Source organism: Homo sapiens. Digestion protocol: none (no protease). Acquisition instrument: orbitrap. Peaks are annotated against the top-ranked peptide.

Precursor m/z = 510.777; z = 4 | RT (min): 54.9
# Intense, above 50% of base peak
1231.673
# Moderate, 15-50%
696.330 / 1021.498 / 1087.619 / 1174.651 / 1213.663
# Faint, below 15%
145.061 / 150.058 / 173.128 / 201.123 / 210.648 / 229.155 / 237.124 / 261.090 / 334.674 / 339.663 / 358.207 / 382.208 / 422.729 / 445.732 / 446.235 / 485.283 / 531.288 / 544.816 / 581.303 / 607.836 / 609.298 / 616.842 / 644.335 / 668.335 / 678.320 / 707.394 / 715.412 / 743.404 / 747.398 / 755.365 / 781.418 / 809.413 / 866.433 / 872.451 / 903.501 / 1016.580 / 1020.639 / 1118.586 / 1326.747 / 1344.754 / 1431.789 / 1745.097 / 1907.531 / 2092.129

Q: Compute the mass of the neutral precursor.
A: From (m/z − 1.00728) × 4 we get 2039.079 Da.

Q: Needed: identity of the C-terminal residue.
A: Residue: leucine or isoleucine (L/I).

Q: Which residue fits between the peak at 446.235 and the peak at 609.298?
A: The distance between the peaks is 163.063, which fits the residue mass of tyrosine (Y), 163.063.

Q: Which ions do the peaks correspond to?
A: {"1231.673": "y12", "1174.651": "y11", "1213.663": "y12-H2O", "696.330": "b6", "1087.619": "y10", "1016.580": "y9", "1344.754": "y13", "678.320": "b6-H2O", "781.418": "a7", "581.303": "a5", "1431.789": "y14", "747.398": "y7", "809.413": "b7", "1326.747": "y13-H2O", "903.501": "y8", "358.207": "y3-NH3", "609.298": "b5", "668.335": "a6", "707.394": "y14-H2O^2", "446.235": "b4", "201.123": "y2-H2O", "866.433": "b8", "339.663": "b6-H2O^2", "145.061": "internal-GS"}

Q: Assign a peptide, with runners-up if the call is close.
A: STRTYSLGSALRPSTSRSL
Confidence: 0.99

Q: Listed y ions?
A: y7, y8, y9, y10, y11, y12, y13 and y14.